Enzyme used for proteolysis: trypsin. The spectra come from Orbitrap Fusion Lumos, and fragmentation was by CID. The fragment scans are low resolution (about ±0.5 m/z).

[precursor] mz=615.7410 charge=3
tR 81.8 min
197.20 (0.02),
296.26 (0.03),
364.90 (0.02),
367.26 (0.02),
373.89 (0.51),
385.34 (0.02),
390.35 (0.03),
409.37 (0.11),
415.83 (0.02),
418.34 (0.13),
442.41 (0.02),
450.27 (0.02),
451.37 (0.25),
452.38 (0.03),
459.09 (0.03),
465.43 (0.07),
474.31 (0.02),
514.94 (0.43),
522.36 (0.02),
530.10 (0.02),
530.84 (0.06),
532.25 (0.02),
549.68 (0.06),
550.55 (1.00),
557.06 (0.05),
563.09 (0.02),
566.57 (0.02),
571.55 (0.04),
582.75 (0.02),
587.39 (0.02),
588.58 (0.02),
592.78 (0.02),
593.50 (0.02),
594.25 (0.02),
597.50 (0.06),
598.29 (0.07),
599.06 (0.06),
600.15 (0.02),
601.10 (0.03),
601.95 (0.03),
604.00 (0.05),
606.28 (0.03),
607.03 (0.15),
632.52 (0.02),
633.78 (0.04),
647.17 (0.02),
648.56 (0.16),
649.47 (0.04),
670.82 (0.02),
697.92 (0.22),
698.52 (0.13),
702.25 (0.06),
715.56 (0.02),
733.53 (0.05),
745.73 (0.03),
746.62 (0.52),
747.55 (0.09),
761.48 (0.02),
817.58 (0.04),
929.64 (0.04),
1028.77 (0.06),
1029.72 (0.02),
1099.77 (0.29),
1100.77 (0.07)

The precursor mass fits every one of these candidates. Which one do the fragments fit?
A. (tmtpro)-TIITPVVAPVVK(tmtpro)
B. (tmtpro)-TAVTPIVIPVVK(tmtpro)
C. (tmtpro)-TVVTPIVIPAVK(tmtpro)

Answer: A, (tmtpro)-TIITPVVAPVVK(tmtpro). Matched b and y ions: 15 for A, 6 for B and 7 for C.

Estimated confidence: confident, 99%
Peak annotations: 550.55 (y2 or b8++); 746.62 (y4); 373.89 (y4++); 514.94 (b7++); 1099.77 (b8); 451.37 (y1); 697.92 (b11++); 648.56 (b10++); 409.37 (y5++); 747.55 (y4 13C); 1100.77 (b8 13C); 465.43 (b6++); 1028.77 (b7); 733.53 (b4); 557.06 (y8++); 817.58 (y5); 929.64 (b6); 459.09 (y6++); 452.38 (y1 13C); 715.56 (b4-H2O); 1029.72 (b7 13C)